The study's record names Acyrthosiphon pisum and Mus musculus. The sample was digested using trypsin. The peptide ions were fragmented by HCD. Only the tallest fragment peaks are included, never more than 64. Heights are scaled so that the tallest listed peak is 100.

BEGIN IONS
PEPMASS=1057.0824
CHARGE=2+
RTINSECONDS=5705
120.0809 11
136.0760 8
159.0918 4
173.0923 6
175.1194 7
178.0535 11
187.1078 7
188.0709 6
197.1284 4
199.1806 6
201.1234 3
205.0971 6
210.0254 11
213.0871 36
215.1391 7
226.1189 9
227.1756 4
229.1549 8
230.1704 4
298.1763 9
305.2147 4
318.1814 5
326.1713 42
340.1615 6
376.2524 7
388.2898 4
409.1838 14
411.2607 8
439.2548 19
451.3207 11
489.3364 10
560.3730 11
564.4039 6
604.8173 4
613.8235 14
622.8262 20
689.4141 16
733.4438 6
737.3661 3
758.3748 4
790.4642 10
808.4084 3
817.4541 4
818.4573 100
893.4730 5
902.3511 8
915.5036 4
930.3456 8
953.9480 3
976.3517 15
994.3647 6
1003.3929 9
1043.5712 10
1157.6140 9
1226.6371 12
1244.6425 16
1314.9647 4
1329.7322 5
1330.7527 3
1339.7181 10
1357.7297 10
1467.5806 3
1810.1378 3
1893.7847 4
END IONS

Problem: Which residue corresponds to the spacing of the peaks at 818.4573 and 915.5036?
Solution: That is a gap of 97.0463, so it matches proline (P) (residue mass 97.0528).

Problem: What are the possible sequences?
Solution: (tmtpro)-ALAEEPQNSLPDIIIW
Confidence: near certain
Competing matches: none found

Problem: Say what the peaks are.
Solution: 159.0918 immonium W | 205.0971 y1 | 298.1763 int. SLP | 305.2147 tag ion | 318.1814 y2 | 326.1713 int. LPD | 340.1615 int. PQN | 376.2524 b1 | 439.2548 int. LPDI | 489.3364 b2 | 560.3730 b3 | 689.4141 b4 | 790.4642 a5 | 818.4573 b5 | 915.5036 b6 | 1043.5712 b7 | 1157.6140 b8 | 1226.6371 b9-18 | 1244.6425 b9 | 1329.7322 a10 | 1339.7181 b10-18 | 1357.7297 b10

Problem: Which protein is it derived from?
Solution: Dysferlin (Dysf, Q9ESD7, Mus musculus), residues 791 to 806.

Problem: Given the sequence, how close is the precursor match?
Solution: The error is +3.5 ppm, given a calculated m/z of 1057.0787.